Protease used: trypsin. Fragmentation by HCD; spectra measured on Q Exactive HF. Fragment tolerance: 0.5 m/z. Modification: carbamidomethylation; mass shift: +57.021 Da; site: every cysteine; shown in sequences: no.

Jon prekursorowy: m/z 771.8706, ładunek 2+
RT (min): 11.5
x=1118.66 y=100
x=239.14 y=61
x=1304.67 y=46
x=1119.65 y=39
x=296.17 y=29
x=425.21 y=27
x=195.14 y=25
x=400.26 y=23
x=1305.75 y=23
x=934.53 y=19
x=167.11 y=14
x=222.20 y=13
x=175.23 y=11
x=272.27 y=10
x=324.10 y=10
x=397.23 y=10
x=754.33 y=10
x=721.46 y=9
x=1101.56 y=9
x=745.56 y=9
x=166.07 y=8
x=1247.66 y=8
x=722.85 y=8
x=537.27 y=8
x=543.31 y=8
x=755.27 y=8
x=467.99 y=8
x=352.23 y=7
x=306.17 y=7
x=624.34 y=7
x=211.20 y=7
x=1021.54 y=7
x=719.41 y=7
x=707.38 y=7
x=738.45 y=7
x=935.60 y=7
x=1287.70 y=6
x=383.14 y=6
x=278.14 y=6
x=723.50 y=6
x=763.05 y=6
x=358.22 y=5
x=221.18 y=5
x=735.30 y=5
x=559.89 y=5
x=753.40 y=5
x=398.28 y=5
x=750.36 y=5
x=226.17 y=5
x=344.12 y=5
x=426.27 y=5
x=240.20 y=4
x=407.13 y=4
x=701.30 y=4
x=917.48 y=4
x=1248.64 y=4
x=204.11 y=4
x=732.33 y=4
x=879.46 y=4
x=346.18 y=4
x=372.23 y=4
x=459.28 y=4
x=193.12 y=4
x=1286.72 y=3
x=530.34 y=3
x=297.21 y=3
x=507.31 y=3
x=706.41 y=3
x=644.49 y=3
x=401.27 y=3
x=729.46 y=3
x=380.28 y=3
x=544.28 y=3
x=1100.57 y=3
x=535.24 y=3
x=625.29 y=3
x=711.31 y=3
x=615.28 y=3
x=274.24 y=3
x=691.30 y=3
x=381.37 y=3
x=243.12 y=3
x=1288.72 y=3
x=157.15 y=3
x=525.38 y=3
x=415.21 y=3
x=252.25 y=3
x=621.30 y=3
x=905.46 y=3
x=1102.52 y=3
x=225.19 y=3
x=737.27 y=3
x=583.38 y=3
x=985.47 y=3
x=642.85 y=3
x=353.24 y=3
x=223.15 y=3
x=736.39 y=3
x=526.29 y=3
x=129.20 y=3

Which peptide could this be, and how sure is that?
THGEPSPVNSHPQR (99%)

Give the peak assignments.
157.15 → y1-18
175.23 → y1
211.20 → a2
221.18 → b2-18
239.14 → b2
278.14 → b3-18
296.17 → b3
397.23 → a4
400.26 → y3
401.27 → y3 M+1
407.13 → b4-18
425.21 → b4
426.27 → b4 M+1
537.27 → y4
624.34 → y5
625.29 → y5 M+1
706.41 → b7
721.46 → y13^2 or y6-17
738.45 → y6
917.48 → y8-17
934.53 → y8
935.60 → y8 M+1
1021.54 → y9
1100.57 → y10-18
1101.56 → y10-17
1102.52 → y10-17 M+1
1118.66 → y10
1119.65 → y10 M+1
1247.66 → y11
1248.64 → y11 M+1
1286.72 → y12-18
1287.70 → y12-17
1288.72 → y12-17 M+1
1304.67 → y12
1305.75 → y12 M+1

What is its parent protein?
Glutamine--fructose-6-phosphate aminotransferase [isomerizing] 1 (GFPT1, Q06210), residues 98 to 111.

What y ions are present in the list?
y1, y3, y4, y5, y6, y8, y9, y10, y11 and y12.

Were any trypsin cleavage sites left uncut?
The peptide contains none.

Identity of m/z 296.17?
The identity of the m/z 296.17 peak is b3: the first 3 residues (THG), charge 1+.